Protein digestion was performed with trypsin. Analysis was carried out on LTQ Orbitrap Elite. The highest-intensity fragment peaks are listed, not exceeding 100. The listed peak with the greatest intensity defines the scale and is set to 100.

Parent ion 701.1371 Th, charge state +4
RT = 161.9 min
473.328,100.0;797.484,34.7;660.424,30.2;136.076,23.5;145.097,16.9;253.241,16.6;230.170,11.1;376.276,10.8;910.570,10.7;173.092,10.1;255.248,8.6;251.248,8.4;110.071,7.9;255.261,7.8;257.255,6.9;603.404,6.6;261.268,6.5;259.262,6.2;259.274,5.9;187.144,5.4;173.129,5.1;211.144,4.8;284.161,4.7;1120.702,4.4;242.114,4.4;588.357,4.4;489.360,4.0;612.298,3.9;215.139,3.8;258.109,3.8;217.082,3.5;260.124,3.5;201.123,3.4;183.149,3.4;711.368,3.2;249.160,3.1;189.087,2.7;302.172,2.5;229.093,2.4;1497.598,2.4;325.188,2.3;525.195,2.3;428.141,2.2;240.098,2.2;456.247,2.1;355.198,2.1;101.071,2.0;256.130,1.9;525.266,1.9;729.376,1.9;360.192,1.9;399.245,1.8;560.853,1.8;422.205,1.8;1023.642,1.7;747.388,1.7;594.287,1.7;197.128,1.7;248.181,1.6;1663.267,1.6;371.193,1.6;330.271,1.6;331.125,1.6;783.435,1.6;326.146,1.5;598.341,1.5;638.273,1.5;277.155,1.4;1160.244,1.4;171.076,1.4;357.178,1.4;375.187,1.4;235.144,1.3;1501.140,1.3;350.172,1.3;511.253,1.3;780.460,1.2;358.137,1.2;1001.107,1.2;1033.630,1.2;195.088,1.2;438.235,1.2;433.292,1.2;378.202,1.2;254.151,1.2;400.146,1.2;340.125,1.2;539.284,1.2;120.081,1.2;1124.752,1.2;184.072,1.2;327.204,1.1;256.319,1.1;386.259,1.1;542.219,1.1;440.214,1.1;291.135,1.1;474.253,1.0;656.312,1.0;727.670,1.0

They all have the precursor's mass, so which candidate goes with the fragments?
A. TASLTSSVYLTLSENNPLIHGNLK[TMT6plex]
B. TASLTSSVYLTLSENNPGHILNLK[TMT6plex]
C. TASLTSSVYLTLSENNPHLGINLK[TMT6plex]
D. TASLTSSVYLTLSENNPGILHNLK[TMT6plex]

Choice A, TASLTSSVYLTLSENNPLIHGNLK[TMT6plex].

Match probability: 99%
Annotation: 110.071 Imm-H | 136.076 Imm-Y | 145.097 a2 | 173.092 b2 | 230.170 cleaved tag | 242.114 b3-H2O | 260.124 b3 | 284.161 int(SLT-H2O) | 302.172 int(SLT) | 325.188 int(NPL) | 326.146 int(NNP) | 331.125 int(SEN) | 340.125 int(ENN-H2O) | 350.172 int(SVY) | 355.198 b4-H2O | 358.137 int(ENN) | 360.192 int(YLT-H2O) | 375.187 int(TSSV) | 376.276 y1 | 378.202 int(YLT) | 399.245 y5^2 | 456.247 b5-H2O | 474.253 b5 | 489.360 y2 | 560.853 y8^2 | 603.404 y3 | 660.424 y4 | 729.376 b8-H2O | 747.388 b8 | 780.460 y5-NH3 | 797.484 y5 | 910.570 y6 | 1023.642 y7 | 1120.702 y8